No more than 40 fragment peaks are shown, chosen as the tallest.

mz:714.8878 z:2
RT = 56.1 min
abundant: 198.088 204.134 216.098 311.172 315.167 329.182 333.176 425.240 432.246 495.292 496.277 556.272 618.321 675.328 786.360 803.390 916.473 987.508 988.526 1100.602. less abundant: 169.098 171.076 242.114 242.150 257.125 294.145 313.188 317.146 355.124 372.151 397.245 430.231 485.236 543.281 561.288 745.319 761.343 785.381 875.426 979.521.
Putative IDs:
1. QSILAIQNEVEK(+57.02), probability 60%
2. QSILAIQNEVE(+57.02)K, probability 10%
Fragment annotation under the best match:
204.134  y1
333.176  y2
432.246  y3
561.288  y4
675.328  y5
803.390  y6
916.473  y7
987.508  y8
1100.602  y9
216.098  b2
329.182  b3
315.167  y2-18
543.281  y4-18
785.381  y6-18
786.360  y6-17
198.088  b2-18
311.172  b3-18
425.240  b4-17
495.292  b5-18
496.277  b5-17
979.521  b9-18
242.150  internal-IQ
313.188  internal-AIQ
372.151  internal-QNE
485.236  internal-IQNE

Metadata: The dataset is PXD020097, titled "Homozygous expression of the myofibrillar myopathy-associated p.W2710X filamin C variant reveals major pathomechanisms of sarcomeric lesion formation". The sample material stems from Mus musculus. The study examines homozygous knock-in mice carrying the myofibrillar myopathy-associated filamin C p.W2711X truncation to uncover mechanisms of sarcomeric lesion formation. Type I and type II fibers were laser-microdissected from soleus muscle of homozygous and wild-type mice and compared by label-free spectral-counting proteomics. The sample: material: soleus muscle fiber sarcoplasm, laser-microdissected; extract: tryptic digest. The protein sample was treated with trypsin for digestion. Acquisition instrument: Q Exactive.